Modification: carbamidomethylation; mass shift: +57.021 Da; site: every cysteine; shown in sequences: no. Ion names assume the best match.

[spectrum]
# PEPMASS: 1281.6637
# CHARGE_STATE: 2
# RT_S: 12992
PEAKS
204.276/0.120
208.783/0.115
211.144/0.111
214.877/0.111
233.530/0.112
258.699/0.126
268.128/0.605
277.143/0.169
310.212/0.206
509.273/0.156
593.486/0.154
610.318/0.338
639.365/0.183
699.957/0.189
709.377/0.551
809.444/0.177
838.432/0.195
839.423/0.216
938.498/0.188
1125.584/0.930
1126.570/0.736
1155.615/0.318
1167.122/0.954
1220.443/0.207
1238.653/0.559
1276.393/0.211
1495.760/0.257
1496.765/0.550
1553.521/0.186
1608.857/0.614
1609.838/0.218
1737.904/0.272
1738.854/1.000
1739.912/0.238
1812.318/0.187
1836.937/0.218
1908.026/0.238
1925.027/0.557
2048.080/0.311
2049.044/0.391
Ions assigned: y_4 509.27; y_5 610.32; y_6 709.38; y_7 838.43; y_10 1125.58; y_11 1238.65; y_13 1495.76; y_14 1608.86; y_15 1737.90; y_16 1836.94; internal PLV 310.21
Proposed peptides:
1) TEPTSPLVELQEISTVEVTNTFK - 0.90
Molecular formula: C113H184N26O41 | Calculated monoisotopic mass: 2561.3112 Da | Share of listed intensity explained: 33% | Bonds covered: 10 of 22

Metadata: Taxonomy: Homo sapiens. The sample: strain: K562; treatment: none (nuclear proteome); extract: nuclear extract, FASP digest; method: label-free, SAX fractionation; fraction: SAX pH 3. Proteolysis was carried out with trypsin. Dissociation method: HCD.